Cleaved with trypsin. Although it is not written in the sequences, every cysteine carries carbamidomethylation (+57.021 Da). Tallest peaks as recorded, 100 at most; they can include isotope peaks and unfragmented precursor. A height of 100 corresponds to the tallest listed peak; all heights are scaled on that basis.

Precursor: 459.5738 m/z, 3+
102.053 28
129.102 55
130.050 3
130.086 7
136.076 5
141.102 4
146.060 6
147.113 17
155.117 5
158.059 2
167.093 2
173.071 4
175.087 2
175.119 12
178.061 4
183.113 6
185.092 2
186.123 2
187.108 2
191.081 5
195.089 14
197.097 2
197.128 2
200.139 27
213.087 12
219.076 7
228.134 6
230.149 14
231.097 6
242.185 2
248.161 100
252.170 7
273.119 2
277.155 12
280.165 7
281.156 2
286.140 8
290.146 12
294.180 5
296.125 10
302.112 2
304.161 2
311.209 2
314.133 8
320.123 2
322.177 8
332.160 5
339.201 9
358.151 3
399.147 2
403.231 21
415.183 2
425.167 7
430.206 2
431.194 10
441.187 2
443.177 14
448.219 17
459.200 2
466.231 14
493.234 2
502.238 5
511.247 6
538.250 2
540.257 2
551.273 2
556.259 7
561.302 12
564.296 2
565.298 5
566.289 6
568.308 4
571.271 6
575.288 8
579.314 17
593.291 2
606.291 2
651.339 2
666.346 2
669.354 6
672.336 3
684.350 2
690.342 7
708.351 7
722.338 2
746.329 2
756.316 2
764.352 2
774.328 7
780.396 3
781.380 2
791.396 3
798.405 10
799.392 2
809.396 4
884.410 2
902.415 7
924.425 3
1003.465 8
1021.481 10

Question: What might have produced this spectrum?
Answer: NLKPDTEIW(diox)TK
Conf.: probable

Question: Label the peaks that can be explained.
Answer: 147.11 (y(1)), 248.16 (y(2)), 466.23 (y(3)), 579.31 (y(4)), 708.35 (y(5)), 809.40 (y(6)), 924.43 (y(7)), 1021.48 (y(8)), 511.25 (y(8)(2+)), 575.29 (y(9)(2+)), 228.13 (b(2)), 568.31 (b(5)), 669.35 (b(6)), 798.41 (b(7)), 129.10 (y(1)-H2O), 130.09 (y(1)-NH3), 230.15 (y(2)-H2O), 448.22 (y(3)-H2O), 561.30 (y(4)-H2O), 281.16 (y(4)-H2O(2+)), 690.34 (y(5)-H2O), 791.40 (y(6)-H2O), 1003.47 (y(8)-H2O), 502.24 (y(8)-H2O(2+)), 566.29 (y(9)-H2O(2+)), 339.20 (b(3)-NH3), 551.27 (b(5)-NH3), 651.34 (b(6)-H2O), 780.40 (b(7)-H2O), 781.38 (b(7)-NH3), 200.14 (a(2)), 185.09 (PD-CO internal), 213.09 (PD internal), 231.10 (TE internal), 242.19 (LK internal), 296.13 (PDT-H2O internal), 302.11 (W(diox)T-H2O internal), 314.13 (PDT internal), 320.12 (W(diox)T internal), 332.16 (IW(diox) internal), 443.18 (PDTE internal), 556.26 (PDTEI internal), 774.33 (PDTEIW(diox) internal)

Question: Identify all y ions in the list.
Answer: y1, y2, y3, y4, y5, y6, y7, y8 and y9.

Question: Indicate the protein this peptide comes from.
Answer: CENP-V/GFA domain-containing protein (SMACR_06573, A0A8S8ZSD7), residues 108 to 118.